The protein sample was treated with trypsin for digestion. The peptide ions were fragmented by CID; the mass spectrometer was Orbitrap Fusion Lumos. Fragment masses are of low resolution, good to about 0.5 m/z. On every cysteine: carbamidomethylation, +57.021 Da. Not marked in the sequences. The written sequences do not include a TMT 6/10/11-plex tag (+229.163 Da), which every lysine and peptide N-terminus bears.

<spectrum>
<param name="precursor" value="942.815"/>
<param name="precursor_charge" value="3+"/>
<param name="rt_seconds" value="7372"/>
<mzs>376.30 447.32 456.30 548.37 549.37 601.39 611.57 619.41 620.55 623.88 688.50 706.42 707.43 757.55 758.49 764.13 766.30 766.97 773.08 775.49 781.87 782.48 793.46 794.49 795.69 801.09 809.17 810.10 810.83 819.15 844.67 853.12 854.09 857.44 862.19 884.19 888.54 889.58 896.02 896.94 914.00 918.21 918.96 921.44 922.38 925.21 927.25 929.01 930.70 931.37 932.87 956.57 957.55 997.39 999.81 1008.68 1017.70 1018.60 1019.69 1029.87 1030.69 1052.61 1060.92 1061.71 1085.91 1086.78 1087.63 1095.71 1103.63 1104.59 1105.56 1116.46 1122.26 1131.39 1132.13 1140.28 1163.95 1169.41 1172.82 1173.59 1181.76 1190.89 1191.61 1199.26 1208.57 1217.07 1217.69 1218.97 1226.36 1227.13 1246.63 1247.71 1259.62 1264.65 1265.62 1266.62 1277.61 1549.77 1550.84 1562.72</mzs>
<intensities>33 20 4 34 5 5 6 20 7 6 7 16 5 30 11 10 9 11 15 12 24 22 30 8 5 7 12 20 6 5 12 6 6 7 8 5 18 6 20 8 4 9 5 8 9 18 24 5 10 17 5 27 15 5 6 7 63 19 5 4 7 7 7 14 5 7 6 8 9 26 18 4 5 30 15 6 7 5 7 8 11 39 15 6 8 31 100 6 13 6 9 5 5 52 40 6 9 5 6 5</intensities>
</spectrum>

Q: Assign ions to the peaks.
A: 376.30 (y1+), 447.32 (y2+), 456.30 (b2+), 548.37 (y3+), 549.37 (y3+ iso1), 601.39 (y4-H2O+), 619.41 (y4+), 620.55 (y4+ iso1), 688.50 (y5-H2O+), 706.42 (y5+), 707.43 (y5+ iso1), 757.55 (b5+), 758.49 (b5+ iso1), 773.08 (y13-H2O++), 775.49 (b12++ or y6-H2O+), 781.87 (y13++), 793.46 (y6+), 794.49 (y6+ iso1), 810.10 (b13-H2O++), 862.19 (y14++), 888.54 (b6+), 889.58 (b6+ iso1), 956.57 (y7+), 957.55 (y7+ iso1), 1017.70 (b16++), 1103.63 (y8+), 1104.59 (b8+), 1105.56 (b8+ iso1), 1173.59 (y9-NH3+), 1181.76 (b20-H2O++), 1190.89 (b20++), 1217.07 (b21-H2O++), 1226.36 (b21++), 1246.63 (b9-H2O+), 1247.71 (b9-H2O+ iso1), 1259.62 (y10-H2O+), 1264.65 (b9+), 1265.62 (b9+ iso1), 1277.61 (y10+), 1549.77 (b12+), 1550.84 (b12+ iso1), 1562.72 (y13+)

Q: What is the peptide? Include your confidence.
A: IISTIMESCPSTSSFYSSATAK
Confidence: 99%
Runners-up: none found

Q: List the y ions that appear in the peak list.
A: y1, y2, y3, y4, y5, y6, y7, y8, y10, y13 and y14.

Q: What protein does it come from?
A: E3 ubiquitin-protein ligase HUWE1 (HUWE1, Q7Z6Z7), residues 2182 to 2203.

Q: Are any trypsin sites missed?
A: Zero.

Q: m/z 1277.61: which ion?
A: m/z 1277.61: y10+, the last 10 residues (SSFYSSATAK), charge 1+.